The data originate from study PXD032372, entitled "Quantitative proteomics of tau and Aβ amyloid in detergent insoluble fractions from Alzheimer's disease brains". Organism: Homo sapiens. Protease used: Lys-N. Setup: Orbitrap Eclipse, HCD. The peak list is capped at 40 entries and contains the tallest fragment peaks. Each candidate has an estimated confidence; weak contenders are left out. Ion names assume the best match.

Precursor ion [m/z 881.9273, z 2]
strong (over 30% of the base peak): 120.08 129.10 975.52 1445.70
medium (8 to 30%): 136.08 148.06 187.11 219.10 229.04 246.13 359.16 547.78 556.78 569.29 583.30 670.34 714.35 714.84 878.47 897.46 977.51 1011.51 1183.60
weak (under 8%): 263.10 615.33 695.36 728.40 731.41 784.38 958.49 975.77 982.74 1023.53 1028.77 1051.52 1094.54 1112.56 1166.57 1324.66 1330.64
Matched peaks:
ion	m/z
y1	148.06
y2	219.10
b3	359.16
b5	569.29
b6	670.34
b7	784.38
b8	897.46
b9	1011.51
b10	1112.56
b10(2+)	556.78
b11	1183.60
b12	1330.64
b13	1445.70
b10-H2O	1094.54
b10-H2O(2+)	547.78
b11-NH3	1166.57
b11-H2O(2+)	583.30
b13-H2O(2+)	714.35
b13-NH3(2+)	714.84
int FD	263.10
immonium F	120.08
Suggested sequence: KDDPLTNLNTAFDVAE
Probability: 0.99
Calculated monoisotopic mass: 1761.8421 Da
Explained intensity: 48%
Bonds covered: 12 of 15
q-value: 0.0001
Species: Homo sapiens
Stretches of unproven order: K1-D3, P4-L5